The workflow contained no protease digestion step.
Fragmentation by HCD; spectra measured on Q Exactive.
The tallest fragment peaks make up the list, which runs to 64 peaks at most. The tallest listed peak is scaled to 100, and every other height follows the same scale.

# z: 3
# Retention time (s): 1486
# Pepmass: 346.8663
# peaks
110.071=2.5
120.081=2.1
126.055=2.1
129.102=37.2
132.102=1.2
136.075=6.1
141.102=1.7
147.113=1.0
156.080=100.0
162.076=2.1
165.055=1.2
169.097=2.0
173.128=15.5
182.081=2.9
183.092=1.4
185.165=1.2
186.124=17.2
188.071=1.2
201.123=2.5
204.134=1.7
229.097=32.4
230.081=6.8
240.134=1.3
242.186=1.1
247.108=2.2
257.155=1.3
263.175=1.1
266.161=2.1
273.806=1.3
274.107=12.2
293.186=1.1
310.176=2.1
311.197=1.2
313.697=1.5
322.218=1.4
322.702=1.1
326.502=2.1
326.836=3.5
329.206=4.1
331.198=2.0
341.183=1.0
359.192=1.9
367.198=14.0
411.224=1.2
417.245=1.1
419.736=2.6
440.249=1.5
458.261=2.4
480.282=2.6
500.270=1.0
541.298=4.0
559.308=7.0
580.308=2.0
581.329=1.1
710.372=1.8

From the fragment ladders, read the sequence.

In neutral form, the 3+ precursor at m/z 346.8663 has a mass of 1037.577 Da.

The y series is read from the C-terminus and starts from water plus a proton (19.018):
y1 182.081: +163.063 = Y
y2 310.176: +128.095 = K
y3 367.198: +57.022 = G
y4 480.282: +113.084 = L/I
y5 581.329: +101.047 = T
y6 710.372: +129.043 = E
From the final y ion to the full peptide (MH+): 328.21 = an unread stretch

Start at 1.007 (a proton) and follow the b series from the N-terminus:
b2 201.123: +200.116 = possibly L/I + S, or T + V
b4 458.261: +257.138 = possibly E + K, or R + T
b5 559.308: +101.047 = T

Given the precursor mass, the b ion at 201.123 and the y ion at 710.372 break bonds that are 128.10 apart: K

From these steps alone: [200.116]KETLGKY. Each L may be isoleucine.

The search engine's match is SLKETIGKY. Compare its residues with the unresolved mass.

200.116: SL, 200.116 by calculation
Calculated mass 1037.576 Da; observed 1037.577 Da.

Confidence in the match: 0.99
Ion assignments: immonium Y = 136.075; a2 = 173.128; y1 = 182.081; b2 = 201.123; y2 = 310.176; internal KET-H2O = 341.183; internal KET = 359.192; y3 = 367.198; y7-NH3++ = 411.224; y7++ = 419.736; b4-H2O = 440.249; b4 = 458.261; y4 = 480.282; b5-H2O = 541.298; b5 = 559.308; y5 = 581.329; y6 = 710.372